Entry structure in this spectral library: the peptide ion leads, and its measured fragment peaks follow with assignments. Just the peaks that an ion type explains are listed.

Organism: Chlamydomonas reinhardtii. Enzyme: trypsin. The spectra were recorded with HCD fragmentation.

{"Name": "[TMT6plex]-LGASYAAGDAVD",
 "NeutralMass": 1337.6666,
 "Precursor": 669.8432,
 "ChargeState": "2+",
 "peakList": [[115.086,24,"internal AA-CO"],[134.044,19,"y1"],[136.075,369,"immonium Y"],[143.081,79,"internal AA"],[143.117,93,"internal AV-CO"],[159.076,20,"internal AS"],[171.112,53,"internal AV"],[173.055,34,"internal GD"],[187.070,35,"internal DA"],[198.087,27,"internal GAS-H2O"],[200.102,24,"internal AAG"],[216.097,30,"internal GAS"],[230.169,151,"cleaved tag"],[233.112,104,"y2"],[235.107,22,"internal YA"],[244.092,289,"internal AGD"],[315.129,147,"internal AAGD"],[315.258,30,"a1"],[343.253,73,"b1"],[400.274,47,"b2"],[443.316,41,"a3"],[471.311,169,"b3"],[530.348,39,"a4"],[540.332,196,"b4-H2O"],[558.343,486,"b4"],[693.411,173,"a5"],[703.395,145,"b5-H2O"],[721.405,999,"b5"],[764.448,91,"a6"],[774.430,32,"b6-H2O"],[792.442,877,"b6"],[835.487,29,"a7"],[863.480,152,"b7"],[920.500,69,"b8"],[1017.517,16,"b9-H2O"],[1035.527,639,"b9"],[1078.571,36,"a10"],[1106.565,102,"b10"]]}
Certainty: 99%

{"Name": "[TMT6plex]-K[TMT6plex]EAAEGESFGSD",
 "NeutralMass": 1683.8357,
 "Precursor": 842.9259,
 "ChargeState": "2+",
 "peakList": [[117.066,28,"internal GS-CO"],[120.080,268,"immonium F"],[134.044,73,"y1"],[145.060,120,"internal GS"],[187.071,20,"internal EG"],[203.066,82,"y2-H2O"],[205.096,64,"internal FG"],[207.112,124,"internal SF-CO"],[221.076,192,"y2"],[230.169,184,"cleaved tag"],[235.107,33,"internal SF"],[260.086,68,"y3-H2O"],[278.097,74,"y3"],[292.128,81,"internal SFG"],[407.154,25,"y4-H2O"],[522.805,276,"b6(2+)"],[559.430,23,"a1"],[578.322,31,"b7-H2O(2+)"],[587.327,999,"b7(2+)"],[587.424,117,"b1"],[621.838,562,"b8-H2O(2+)"],[630.843,972,"b8(2+)"],[688.474,19,"a2"],[695.371,183,"b9-H2O(2+)"],[704.376,120,"b9(2+)"],[716.469,112,"b2"],[723.885,25,"b10-H2O(2+)"],[732.886,247,"b10(2+)"],[759.511,31,"a3"],[767.397,36,"b11-H2O(2+)"],[776.403,63,"b11(2+)"],[787.507,136,"b3"],[833.918,68,"precursor-H2O(2+)"],[858.544,118,"b4"],[959.591,51,"a5"],[987.591,102,"b5"],[1044.604,115,"b6"],[1145.652,119,"a7"],[1173.647,176,"b7"],[1232.683,85,"a8"],[1242.671,94,"b8-H2O"],[1260.670,111,"b8"]]}
Certainty: 99%

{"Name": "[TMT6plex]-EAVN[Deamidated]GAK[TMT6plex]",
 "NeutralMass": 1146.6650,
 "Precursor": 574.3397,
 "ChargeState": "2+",
 "peakList": [[230.169,999,"cleaved tag"],[244.092,33,"internal N[Deamidated]GA"],[331.217,267,"a1"],[359.212,526,"b1"],[376.274,645,"y1"],[402.254,123,"a2"],[430.249,346,"b2"],[447.308,15,"y2"],[501.322,39,"a3"],[504.333,394,"y3"],[529.316,96,"b3"],[565.332,84,"precursor-H2O(2+)"],[565.824,49,"precursor-NH3(2+)"],[602.332,15,"y4-NH3"],[619.359,192,"y4"],[644.343,340,"b4"],[701.362,16,"b5"],[718.428,175,"y5"],[744.406,126,"a6"],[772.400,313,"b6"],[789.465,366,"y6"]]}
Certainty: 99%

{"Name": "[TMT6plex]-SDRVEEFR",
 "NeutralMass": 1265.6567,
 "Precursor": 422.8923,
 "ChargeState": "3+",
 "peakList": [[112.087,203,"immonium R-NH3"],[120.081,305,"immonium F"],[158.092,154,"y1-NH3"],[175.118,555,"y1"],[230.169,999,"cleaved tag"],[294.667,51,"b3(2+)"],[305.160,48,"y2-NH3"],[317.200,46,"b1"],[322.186,461,"y2"],[408.724,152,"b5(2+)"],[418.223,59,"y6(2+)"],[432.227,149,"b2"],[451.228,73,"y3"],[473.245,228,"b6(2+)"],[514.261,38,"internal RVEE"],[562.260,45,"y4-H2O"],[571.302,159,"b3-NH3"],[580.270,198,"y4"],[679.337,72,"y5"]]}
Certainty: 99%

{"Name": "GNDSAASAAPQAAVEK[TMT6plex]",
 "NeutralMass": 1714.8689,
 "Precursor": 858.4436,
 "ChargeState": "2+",
 "peakList": [[159.076,79,"internal SA"],[172.071,22,"b2"],[212.102,44,"internal SAA-H2O"],[226.118,170,"internal PQ"],[230.113,44,"internal SAA"],[230.169,200,"cleaved tag"],[256.092,36,"internal DSA-H2O"],[274.102,29,"internal DSA"],[287.098,46,"b3"],[297.154,101,"internal APQ"],[301.150,25,"internal AASA"],[368.192,98,"internal AAPQ"],[376.274,370,"y1"],[427.156,25,"b5-H2O"],[428.140,27,"b5-NH3"],[445.166,40,"b5"],[467.261,31,"internal PQAAV"],[487.304,31,"y2-H2O"],[499.179,35,"b6-NH3"],[505.317,357,"y2"],[596.300,24,"internal PQAAVE"],[604.386,262,"y3"],[675.422,268,"y4"],[728.289,22,"b9-NH3"],[746.459,265,"y5"],[874.516,45,"y6"],[953.553,32,"y7-H2O"],[971.568,999,"y7"],[1042.606,268,"y8"],[1113.642,99,"y9"],[1200.671,163,"y10"],[1271.711,88,"y11"]]}
Certainty: 90%
Other possibilities: GNDASASAAPQAAVEK[TMT6plex] - 5%